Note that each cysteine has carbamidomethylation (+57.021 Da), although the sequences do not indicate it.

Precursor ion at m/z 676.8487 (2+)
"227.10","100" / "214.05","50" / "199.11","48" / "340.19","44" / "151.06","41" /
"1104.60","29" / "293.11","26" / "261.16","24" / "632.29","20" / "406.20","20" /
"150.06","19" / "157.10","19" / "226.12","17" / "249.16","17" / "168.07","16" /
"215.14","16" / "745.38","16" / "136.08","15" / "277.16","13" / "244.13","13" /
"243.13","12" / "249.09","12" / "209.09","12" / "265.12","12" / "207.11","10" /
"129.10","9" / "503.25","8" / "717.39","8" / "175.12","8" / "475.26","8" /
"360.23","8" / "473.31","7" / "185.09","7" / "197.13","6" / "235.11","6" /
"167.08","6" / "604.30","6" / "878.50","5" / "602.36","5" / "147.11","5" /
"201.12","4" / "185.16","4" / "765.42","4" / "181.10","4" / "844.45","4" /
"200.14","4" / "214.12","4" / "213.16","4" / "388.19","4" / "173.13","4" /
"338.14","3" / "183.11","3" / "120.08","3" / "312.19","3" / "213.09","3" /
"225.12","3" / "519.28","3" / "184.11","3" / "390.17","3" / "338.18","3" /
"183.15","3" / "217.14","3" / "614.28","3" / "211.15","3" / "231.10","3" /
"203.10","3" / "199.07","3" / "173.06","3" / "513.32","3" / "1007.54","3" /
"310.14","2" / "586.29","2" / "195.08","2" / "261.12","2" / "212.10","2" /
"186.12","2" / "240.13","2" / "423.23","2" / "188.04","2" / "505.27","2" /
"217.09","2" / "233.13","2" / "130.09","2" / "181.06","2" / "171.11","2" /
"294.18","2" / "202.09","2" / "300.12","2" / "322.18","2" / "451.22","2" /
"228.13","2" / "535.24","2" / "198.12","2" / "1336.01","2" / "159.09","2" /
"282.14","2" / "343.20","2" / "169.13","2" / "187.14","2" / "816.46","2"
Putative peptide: TM[Oxidation]PELYELVNK [99%]
Precursor error: +10.0 ppm | Bonds covered: 9 of 10 | Residues the ladder does not order: T1-M2
Peaks accounted for: {"y1+": 147.11, "y2+": 261.16, "y3+": 360.23, "y4+": 473.31, "y5+": 602.36, "y6+": 765.42, "y7+": 878.50, "y8+": 1007.54, "y9+": 1104.60, "b2+": 249.09, "y1-H2O+": 129.10, "y1-NH3+": 130.09, "y2-NH3+": 244.13, "y3-NH3+": 343.20, "b2-CH4SO+": 185.09, "b3-CH4SO+": 282.14, "imm Y": 136.08}

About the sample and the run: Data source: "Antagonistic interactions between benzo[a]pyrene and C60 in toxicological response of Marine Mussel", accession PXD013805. Sample source (organism): Mytilus galloprovincialis. Experimental condition: material: digestive gland. The enzyme used for digestion was trypsin. The measurements were made on LTQ Orbitrap Velos.